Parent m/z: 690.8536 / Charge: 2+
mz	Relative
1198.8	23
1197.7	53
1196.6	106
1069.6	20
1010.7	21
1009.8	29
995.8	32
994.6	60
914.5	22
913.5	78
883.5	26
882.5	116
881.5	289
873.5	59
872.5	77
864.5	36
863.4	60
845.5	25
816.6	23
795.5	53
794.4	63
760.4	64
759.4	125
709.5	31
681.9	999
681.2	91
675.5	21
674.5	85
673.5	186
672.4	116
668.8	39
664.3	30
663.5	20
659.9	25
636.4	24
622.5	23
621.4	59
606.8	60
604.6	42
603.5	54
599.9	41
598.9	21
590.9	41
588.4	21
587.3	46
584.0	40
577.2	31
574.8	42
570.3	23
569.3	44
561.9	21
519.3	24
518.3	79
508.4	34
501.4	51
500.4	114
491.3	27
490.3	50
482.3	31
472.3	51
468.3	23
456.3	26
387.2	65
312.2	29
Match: IASDISLYNEQK
Confidence: 99%
Mods: none
Formula: C60H97N15O22
Calculated mass: 1379.6933 Da
Precursor mass error: -0.4 ppm
Backbone bonds with an ion: 5 of 11
Taxon: Myxococcus xanthus
Observed mass: 1379.693 Da
Peak assignments: 681.9 precursor-H2O++, 881.5 y7, 882.5 y7 isotope, 672.4 a7, 500.4 b5, 1196.6 y10, 518.3 y4, 794.4 y6, 994.6 y8, 1197.7 y10 isotope, 501.4 b5 isotope, 472.3 a5, 587.3 b6, 569.3 b6-H2O, 995.8 y8 isotope, 482.3 b5-H2O, 664.3 y5-NH3, 845.5 b8-H2O, 519.3 y4 isotope, 588.4 b6 isotope, 663.5 y5-H2O

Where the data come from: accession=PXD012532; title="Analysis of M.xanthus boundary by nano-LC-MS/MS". Derived from Myxococcus xanthus DK 1622. Sample conditions: strain: DK1622; material: colony cells from interaction zone; medium: CTT agar (1.5%); pairing: wild type with wild type (non-boundary); genotype: wild type. Protease for the digest: trypsin. Tandem mass spectra were obtained on LTQ Orbitrap Velos by means of CID fragmentation. Fragments were measured at unit resolution, so match them within 0.5 m/z.